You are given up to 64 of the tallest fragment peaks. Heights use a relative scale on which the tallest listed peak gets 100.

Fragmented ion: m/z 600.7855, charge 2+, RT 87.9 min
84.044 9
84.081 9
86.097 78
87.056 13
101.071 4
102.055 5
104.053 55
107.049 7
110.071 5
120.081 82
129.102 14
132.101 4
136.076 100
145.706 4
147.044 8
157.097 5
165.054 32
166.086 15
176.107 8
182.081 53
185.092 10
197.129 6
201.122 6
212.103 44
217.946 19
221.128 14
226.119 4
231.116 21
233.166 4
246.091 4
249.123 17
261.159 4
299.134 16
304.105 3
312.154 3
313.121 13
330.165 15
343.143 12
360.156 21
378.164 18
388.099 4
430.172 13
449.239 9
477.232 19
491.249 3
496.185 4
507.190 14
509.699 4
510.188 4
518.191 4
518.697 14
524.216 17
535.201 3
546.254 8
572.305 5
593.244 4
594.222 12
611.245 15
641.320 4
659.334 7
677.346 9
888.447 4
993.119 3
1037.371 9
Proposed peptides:
1. FTEVLSPNMY: very strong, 99%
Modified residues: none; Elemental formula: C55H81N11O17S; Mass error: +2.7 ppm; Matched intensity: 78%; Bond coverage: 7 of 9; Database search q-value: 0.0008; Protein: Threonine--tRNA ligase 2, cytoplasmic (TARS3, A2RTX5); Organism: Homo sapiens
Ion assignments: {"E-H2O immonium": 84.044, "L/I immonium": 86.097, "N immonium": 87.056, "E immonium": 102.055, "M immonium": 104.053, "F immonium": 120.081, "Y immonium": 136.076, "int SP-CO": 157.097, "y(1)+": 182.081, "int SP": 185.092, "int LS": 201.122, "int PN": 212.103, "a(2)+": 221.128, "b(2)-H2O+": 231.116, "int NM": 246.091, "b(2)+": 249.123, "int SPN": 299.134, "int TEV-H2O": 312.154, "y(2)+": 313.121, "int TEV": 330.165, "int PNM": 343.143, "b(3)-H2O+": 360.156, "b(3)+": 378.164, "int SPNM": 430.172, "a(4)+": 449.239, "b(4)+": 477.232, "y(4)-NH3+": 507.190, "y(4)+": 524.216, "b(5)-H2O+": 572.305, "y(5)-H2O+": 593.244, "y(5)-NH3+": 594.222, "y(5)+": 611.245, "b(6)-H2O+": 659.334, "b(6)+": 677.346, "b(8)+": 888.447}

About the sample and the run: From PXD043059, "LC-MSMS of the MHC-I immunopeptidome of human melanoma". Sample species: Homo sapiens. Proteolytic digestion was not part of the sample preparation. Acquisition instrument: orbitrap.